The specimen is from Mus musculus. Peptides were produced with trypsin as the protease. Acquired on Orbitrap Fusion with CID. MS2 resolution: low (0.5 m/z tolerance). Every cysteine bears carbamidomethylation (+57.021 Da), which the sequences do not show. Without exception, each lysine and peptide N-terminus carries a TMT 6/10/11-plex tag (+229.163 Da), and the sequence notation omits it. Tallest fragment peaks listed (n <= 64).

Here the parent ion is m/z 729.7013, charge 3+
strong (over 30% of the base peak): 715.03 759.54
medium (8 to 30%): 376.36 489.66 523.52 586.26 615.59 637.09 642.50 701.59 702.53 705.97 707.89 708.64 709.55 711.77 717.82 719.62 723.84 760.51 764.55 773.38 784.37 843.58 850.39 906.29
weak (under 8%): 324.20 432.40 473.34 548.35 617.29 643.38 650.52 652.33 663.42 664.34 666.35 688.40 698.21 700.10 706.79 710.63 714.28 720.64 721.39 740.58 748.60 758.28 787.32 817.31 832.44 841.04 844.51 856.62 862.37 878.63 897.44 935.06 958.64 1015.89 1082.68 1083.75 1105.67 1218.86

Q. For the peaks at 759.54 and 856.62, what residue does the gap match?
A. The match is proline (P): gap 97.08, residue mass 97.05.

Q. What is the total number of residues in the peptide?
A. It has 17 residues.

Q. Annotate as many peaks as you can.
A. 432.40 (y3), 642.50 (y5), 843.58 (y8), 958.64 (y9), 1105.67 (y10), 666.35 (y12 2+), 715.03 (y13 2+), 759.54 (b4), 856.62 (b5), 1082.68 (b7), 615.59 (b8 2+), 701.59 (b10 2+), 773.38 (b12 2+), 878.63 (b14 2+), 935.06 (b15 2+), 705.97 (y13-H2O 2+), 764.55 (b12-H2O 2+), 723.84 (parent-H2O 3+), 643.38 (y5 isotope), 760.51 (b4 isotope), 844.51 (y8 isotope)

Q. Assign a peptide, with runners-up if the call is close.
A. LTWEPPEFDGGSPILHY
Chance of being right: 99%

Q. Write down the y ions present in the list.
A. y3, y5, y8, y9, y10, y12 and y13.

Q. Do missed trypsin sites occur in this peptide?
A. No.

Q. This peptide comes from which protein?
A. Titin (Ttn, A2ASS6), residues 16287 to 16303.

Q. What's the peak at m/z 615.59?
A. What appears at m/z 615.59 is b8 2+, namely the first 8 residues (LTWEPPEF), charge 2+.